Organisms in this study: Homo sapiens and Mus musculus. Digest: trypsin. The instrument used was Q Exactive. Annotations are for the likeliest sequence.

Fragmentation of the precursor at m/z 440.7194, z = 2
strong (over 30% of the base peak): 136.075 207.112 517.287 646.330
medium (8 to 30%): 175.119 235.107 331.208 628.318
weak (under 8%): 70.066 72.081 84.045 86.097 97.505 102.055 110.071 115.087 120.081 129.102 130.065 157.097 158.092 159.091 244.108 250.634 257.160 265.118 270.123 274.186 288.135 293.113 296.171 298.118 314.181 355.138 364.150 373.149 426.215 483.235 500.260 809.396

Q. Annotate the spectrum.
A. 175.119 y1, 274.186 y2, 331.208 y3, 517.287 y4, 646.330 y5, 809.396 y6, 235.107 b2, 364.150 b3, 158.092 y1-NH3, 257.160 y2-NH3, 314.181 y3-NH3, 500.260 y4-NH3, 250.634 y4-NH3 2+, 628.318 y5-H2O, 207.112 a2, 129.102 internal-GV-CO, 157.097 internal-GV, 244.108 internal-WG, 265.118 internal-YE-CO, 293.113 internal-YE, 355.138 internal-EWG-H2O, 373.149 internal-EWG, 72.081 imm. V, 84.045 imm. E-H2O, 102.055 imm. E, 136.075 imm. Y, 159.091 imm. W

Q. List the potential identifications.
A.
* AYEWGVR, 99%

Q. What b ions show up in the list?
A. b2 and b3.

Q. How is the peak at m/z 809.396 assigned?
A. The m/z 809.396 peak is y6, meaning the last 6 residues (YEWGVR), charge 1+.